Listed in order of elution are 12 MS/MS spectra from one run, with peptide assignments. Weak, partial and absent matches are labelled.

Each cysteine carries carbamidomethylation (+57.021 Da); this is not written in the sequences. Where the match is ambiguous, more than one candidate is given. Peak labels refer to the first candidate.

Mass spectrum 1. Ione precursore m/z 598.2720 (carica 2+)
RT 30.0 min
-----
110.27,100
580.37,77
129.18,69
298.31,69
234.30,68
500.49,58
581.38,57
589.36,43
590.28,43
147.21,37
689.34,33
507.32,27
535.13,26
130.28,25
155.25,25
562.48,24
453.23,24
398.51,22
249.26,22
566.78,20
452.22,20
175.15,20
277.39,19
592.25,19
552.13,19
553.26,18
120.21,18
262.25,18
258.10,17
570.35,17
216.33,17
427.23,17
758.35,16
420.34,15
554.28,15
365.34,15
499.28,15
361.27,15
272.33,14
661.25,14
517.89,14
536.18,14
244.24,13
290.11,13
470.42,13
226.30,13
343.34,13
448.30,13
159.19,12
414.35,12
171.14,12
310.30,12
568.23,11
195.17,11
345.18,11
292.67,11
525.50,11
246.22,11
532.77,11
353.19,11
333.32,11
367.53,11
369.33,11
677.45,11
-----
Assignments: 129.18 y1-H2O | 147.21 y1 | 234.30 y2 | 298.31 b2 | 333.32 y3 | 420.34 y4 | 427.23 b3 | 507.32 y5 | 589.36 precursor-H2O++ | 689.34 b5 | 758.35 b6-H2O
Best hit: HCEYVSSVSK
Match confidence: 99%
Other contenders: none in contention
Cleavages seen: 7 of 9

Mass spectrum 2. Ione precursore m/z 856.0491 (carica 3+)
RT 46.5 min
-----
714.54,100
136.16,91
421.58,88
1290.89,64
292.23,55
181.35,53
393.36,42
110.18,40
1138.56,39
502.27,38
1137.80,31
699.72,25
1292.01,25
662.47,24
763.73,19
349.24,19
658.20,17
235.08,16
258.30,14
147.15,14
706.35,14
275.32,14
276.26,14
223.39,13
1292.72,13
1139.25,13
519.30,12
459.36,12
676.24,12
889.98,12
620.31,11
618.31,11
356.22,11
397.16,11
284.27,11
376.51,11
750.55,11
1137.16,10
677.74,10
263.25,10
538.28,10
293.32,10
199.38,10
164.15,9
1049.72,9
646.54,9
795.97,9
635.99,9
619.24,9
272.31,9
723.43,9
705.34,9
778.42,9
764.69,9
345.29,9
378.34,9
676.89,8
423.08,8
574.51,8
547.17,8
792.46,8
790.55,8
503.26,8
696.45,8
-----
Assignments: 110.18 imm H | 136.16 imm Y | 272.31 y2 | 292.23 b2 | 349.24 b3 | 502.27 y4-NH3 | 503.26 y4-NH3 13C | 519.30 y4 | 547.17 b5-H2O or y15-H2O+++ | 620.31 y5 | 706.35 b13++ or y19+++ | 763.73 y14++ | 792.46 y7 | 1137.80 y21++ | 1138.56 b21-H2O++
Best hit: YQGTDCALMVSANQHPATTCSPR picked at isotope +1
Match confidence: 45%
Other contenders: YQGTDCALMVSAN(deam)QHPATTCSPR (5%); YQGTDCALMVSANQ(deam)HPATTCSPR (5%)

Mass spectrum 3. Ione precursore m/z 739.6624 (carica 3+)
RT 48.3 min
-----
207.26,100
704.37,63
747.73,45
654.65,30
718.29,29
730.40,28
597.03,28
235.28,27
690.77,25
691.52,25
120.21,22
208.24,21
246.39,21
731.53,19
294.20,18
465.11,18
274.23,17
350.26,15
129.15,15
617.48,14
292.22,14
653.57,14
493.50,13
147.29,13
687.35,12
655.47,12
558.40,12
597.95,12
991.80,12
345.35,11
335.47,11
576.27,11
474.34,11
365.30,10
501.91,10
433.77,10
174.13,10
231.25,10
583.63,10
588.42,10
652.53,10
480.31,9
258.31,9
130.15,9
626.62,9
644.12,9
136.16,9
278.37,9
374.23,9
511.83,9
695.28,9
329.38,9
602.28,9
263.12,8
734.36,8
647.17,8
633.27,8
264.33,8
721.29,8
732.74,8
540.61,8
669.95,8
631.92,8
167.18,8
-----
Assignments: 120.21 imm F | 147.29 y1 | 207.26 a2 | 235.28 b2 | 294.20 y2 | 350.26 b3 | 365.30 y3 | 465.11 b4 | 576.27 b5-H2O or y6-H2O | 704.37 y14++ | 747.73 y15++
Best hit: SFDDEESVDGN(deam)RPSSAASAFK
Match confidence: 40%
Other contenders: SFDDEESVDGNRPSSAASAFK picked at isotope +1 (35%)

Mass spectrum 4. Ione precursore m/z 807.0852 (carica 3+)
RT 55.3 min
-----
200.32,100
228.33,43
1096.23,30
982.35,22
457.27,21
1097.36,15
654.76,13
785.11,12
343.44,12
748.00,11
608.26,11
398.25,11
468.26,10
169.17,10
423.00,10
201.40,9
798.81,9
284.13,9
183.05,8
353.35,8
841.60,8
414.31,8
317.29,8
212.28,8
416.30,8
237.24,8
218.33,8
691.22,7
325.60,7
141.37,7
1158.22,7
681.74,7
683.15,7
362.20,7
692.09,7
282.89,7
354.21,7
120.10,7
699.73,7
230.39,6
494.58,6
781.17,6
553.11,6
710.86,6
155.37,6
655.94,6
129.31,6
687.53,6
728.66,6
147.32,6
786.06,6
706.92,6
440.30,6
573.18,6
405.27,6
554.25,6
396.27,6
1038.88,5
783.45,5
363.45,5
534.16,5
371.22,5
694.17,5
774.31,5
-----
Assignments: 147.32 y1 | 200.32 a2 or y2-H2O | 218.33 y2 | 228.33 b2 | 317.29 y3 | 398.25 y4-H2O | 416.30 y4 | 440.30 b4-NH3 | 457.27 b4 | 608.26 b6-NH3 | 654.76 y18+++ | 706.92 b13-H2O++ | 748.00 y13++ | 1096.23 y20++
Best hit: NIDNPAIADIYTEHAHQVVVAK picked at isotope +1
Match confidence: 80%
Other contenders: NIDNPAIADIYTEHAHQ(deam)VVVAK (10%)
The extra dalton could be deamidation or an isotope peak.

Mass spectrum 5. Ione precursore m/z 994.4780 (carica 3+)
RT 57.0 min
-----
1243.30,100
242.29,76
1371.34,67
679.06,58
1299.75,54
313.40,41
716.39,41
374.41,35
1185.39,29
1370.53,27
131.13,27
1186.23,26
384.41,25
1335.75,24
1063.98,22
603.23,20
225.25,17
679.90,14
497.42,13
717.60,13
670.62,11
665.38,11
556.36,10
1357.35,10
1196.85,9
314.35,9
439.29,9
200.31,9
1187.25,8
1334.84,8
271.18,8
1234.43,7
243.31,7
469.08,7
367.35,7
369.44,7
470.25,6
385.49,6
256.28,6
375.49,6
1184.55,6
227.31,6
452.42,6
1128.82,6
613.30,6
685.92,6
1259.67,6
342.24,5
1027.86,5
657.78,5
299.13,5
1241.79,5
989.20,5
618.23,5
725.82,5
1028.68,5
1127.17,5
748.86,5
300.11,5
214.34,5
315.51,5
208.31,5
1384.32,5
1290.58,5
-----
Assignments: 225.25 b2-NH3 | 242.29 b2 | 313.40 b3 | 367.35 b4-NH3 | 374.41 y4 | 375.49 y4 13C | 384.41 b4 | 385.49 b4 13C | 497.42 b5 | 603.23 y7 | 670.62 y15-H2O++ | 679.06 y15++ | 716.39 y8 | 1063.98 y23++ | 1128.82 y24++ | 1196.85 b12 | 1243.30 y26++ | 1299.75 y27++ | 1370.53 y29++
Best hit: LQAALDNEAGGRPAMEPGN(deam)GSLDLGGDAAGR
Match confidence: 35%
Other contenders: none in contention

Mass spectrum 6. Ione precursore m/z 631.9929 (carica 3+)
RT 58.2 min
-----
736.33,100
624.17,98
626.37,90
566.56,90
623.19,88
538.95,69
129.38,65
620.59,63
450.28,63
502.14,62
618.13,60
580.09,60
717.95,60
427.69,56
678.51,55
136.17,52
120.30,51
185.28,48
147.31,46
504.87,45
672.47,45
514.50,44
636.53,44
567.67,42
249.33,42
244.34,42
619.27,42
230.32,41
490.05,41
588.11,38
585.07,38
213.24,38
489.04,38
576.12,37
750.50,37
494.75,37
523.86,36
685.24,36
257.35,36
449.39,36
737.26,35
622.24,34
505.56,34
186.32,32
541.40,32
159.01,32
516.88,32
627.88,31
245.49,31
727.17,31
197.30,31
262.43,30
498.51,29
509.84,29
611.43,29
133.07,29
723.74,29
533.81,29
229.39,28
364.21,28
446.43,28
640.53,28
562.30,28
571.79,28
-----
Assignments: 147.31 y1 | 229.39 a3 | 257.35 b3 | 498.51 y8++ | 566.56 b6 | 567.67 b6 13C
Best hit: AGKPVICATQMLESM(ox)IK picked at isotope +1
Match confidence: 85%
Other contenders: none in contention
Cleavages seen: 4 of 16

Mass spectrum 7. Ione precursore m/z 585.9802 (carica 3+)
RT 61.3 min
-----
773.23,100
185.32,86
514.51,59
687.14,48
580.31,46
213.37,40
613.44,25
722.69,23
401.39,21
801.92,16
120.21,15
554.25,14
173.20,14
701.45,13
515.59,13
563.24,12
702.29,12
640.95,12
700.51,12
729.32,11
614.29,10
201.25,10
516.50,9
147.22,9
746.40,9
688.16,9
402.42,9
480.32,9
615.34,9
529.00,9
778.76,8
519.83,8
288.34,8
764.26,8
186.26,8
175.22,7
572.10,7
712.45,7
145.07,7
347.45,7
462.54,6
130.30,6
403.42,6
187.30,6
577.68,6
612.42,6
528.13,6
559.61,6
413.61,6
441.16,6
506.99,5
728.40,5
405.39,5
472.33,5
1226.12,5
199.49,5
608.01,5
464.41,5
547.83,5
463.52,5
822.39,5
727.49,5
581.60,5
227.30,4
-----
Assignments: 120.21 imm F | 173.20 a2 | 175.22 y1 | 201.25 b2 | 288.34 y2 | 401.39 y3 | 514.51 y4 or y9++ | 529.00 b9++ | 580.31 precursor-H2O+++ | 613.44 y5 | 700.51 y6 | 701.45 a6 | 712.45 b6-NH3 | 729.32 b6 | 778.76 y13++
Best hit: LSFQ(deam)HDPETSVLILR
Match confidence: 85%
Other contenders: none in contention
Cleavages seen: 7 of 14

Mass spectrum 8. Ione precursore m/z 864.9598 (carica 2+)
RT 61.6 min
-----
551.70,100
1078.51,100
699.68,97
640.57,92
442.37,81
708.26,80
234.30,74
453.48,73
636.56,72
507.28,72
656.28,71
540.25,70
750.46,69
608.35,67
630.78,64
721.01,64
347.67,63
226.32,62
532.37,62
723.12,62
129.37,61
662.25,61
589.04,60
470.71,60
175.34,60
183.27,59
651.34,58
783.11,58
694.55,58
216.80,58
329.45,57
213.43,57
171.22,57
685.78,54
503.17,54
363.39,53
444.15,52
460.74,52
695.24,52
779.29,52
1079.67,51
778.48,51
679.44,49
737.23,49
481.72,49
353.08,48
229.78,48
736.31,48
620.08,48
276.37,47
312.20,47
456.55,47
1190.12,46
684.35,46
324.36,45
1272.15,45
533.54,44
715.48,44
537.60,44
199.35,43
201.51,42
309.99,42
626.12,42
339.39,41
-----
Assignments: 171.22 b2 | 175.34 y1 | 276.37 y2 | 363.39 y3 | 551.70 b6 or y5 | 608.35 y6 | 695.24 y14++
Best hit: AVLGPLVGAVDQ(deam)GTSSTR
Match confidence: 55%
Other contenders: AVLGPLVGAVDQGTSSTR picked at isotope +1 (25%)
The extra dalton could be deamidation or an isotope peak.

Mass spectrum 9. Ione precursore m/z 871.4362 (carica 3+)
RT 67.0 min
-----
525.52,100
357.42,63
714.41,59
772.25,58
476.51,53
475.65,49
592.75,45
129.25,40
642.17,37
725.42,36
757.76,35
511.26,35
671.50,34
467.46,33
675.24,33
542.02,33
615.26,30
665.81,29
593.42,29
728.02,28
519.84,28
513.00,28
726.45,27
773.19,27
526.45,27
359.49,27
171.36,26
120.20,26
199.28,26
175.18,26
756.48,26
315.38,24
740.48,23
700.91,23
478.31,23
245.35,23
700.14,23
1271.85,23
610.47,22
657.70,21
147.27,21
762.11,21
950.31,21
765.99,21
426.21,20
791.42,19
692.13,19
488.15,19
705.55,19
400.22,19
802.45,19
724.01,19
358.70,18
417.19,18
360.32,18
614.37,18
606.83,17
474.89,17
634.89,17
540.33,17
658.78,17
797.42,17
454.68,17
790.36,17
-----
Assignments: 120.20 imm F | 129.25 y1-H2O | 147.27 y1 | 357.42 y3 | 525.52 y5 | 526.45 y5 13C | 592.75 y11++ | 606.83 b10++ | 705.55 b12-H2O++ | 714.41 b12++ | 725.42 y7 | 790.36 b6 | 1271.85 y12
Best hit: MTEQHYPDPIQSFSPQSIPAPLK picked at isotope +1
Match confidence: 90%
Other contenders: none in contention
Cleavages seen: 8 of 22

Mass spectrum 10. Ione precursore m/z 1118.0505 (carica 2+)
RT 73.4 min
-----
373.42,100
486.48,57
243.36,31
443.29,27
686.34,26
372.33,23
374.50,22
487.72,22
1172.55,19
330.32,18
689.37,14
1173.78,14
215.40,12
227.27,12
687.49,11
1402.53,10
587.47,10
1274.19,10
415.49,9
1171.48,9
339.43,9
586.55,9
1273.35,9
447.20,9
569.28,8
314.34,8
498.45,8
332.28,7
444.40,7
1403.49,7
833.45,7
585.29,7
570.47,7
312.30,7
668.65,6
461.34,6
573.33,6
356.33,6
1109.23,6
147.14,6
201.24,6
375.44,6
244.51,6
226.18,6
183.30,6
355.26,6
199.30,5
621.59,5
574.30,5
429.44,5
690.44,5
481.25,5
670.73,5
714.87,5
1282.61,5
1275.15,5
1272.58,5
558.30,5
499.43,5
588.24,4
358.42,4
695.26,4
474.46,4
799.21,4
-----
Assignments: 147.14 y1 | 215.40 a2 | 243.36 b2 | 356.33 y3-NH3 | 372.33 b3 | 373.42 y3 | 374.50 y3 13C | 415.49 a4 | 443.29 b4 | 444.40 b4 13C | 486.48 y4 | 585.29 y5 | 586.55 y10++ | 668.65 y6-H2O | 686.34 y6 | 687.49 y6 13C | 689.37 b6 | 690.44 b6 13C | 1171.48 y10
Best hit: IEEAMDGSETPQLFTVLPEK picked at isotope +1
Match confidence: 85%
Other contenders: none in contention
Cleavages seen: 10 of 19

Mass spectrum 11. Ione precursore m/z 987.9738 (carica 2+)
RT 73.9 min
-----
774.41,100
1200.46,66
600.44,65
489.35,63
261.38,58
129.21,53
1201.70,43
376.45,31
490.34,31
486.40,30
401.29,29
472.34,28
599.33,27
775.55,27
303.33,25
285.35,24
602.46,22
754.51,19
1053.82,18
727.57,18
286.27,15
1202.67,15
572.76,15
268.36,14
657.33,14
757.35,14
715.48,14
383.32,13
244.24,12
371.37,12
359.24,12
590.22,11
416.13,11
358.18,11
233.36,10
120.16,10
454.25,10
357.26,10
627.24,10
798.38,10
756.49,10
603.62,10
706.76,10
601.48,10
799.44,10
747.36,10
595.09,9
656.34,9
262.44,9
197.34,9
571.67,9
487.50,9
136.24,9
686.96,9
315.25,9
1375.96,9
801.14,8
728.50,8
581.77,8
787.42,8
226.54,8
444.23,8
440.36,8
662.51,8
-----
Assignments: 233.36 a2 | 261.38 b2 | 285.35 y3-H2O | 303.33 y3 | 472.34 y5-NH3 or b4-NH3 | 489.35 y5 or b4 | 590.22 y6 | 754.51 b6 | 756.49 y8-H2O | 757.35 y8-NH3 | 774.41 y8 | 775.55 y8 13C | 801.14 y15++ or b14++ | 1053.82 b9 | 1200.46 b10
Best hit: FLLDHQGELFPSTDAQGV picked at isotope +1
Match confidence: 50%
Other contenders: none in contention

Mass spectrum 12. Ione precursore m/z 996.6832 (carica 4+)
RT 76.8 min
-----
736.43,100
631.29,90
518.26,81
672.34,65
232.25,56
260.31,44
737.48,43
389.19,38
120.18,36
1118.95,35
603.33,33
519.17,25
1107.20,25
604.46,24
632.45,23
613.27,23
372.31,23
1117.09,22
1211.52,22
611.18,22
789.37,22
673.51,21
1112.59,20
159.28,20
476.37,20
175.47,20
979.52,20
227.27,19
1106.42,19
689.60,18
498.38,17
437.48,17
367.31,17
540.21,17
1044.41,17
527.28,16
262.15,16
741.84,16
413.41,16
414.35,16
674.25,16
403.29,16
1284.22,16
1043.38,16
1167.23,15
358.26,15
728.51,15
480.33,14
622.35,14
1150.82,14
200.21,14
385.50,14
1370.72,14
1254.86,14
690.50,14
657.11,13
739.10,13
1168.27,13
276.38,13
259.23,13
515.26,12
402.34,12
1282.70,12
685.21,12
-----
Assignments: 120.18 imm F | 159.28 imm W | 232.25 a2 | 389.19 b3 | 437.48 y7++ | 518.26 b4 | 519.17 b4 13C | 540.21 y4 | 603.33 a5 | 613.27 b5-H2O | 622.35 y5-NH3 | 631.29 b5 | 632.45 b5 13C | 728.51 b6 | 736.43 y6 | 737.48 y6 13C | 741.84 y12++ | 979.52 y17++ | 1117.09 y19++ | 1118.95 y29+++ | 1211.52 y21++ | 1254.86 y22++
Best hit: CVEELPEWNFDGSSTFQSEGSN(deam)SDMYLHPVAM(ox)FR
Match confidence: 50%
Other contenders: CVEELPEWNFDGSSTFQSEGSNSDMYLHPVAM(ox)FR picked at isotope +1 (35%)
The extra dalton could be deamidation or an isotope peak.

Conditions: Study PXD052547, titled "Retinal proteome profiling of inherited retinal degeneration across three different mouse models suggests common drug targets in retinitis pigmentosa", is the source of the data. Sample: Mus musculus. Sample conditions: material: retina; genotype: RhoP23H/WT heterozygous; health: retinitis pigmentosa model (autosomal dominant). Digest: trypsin. Tandem mass spectra were obtained on Orbitrap Fusion Lumos by means of HCD fragmentation. Fragments were measured at unit resolution, so match them within 0.5 m/z.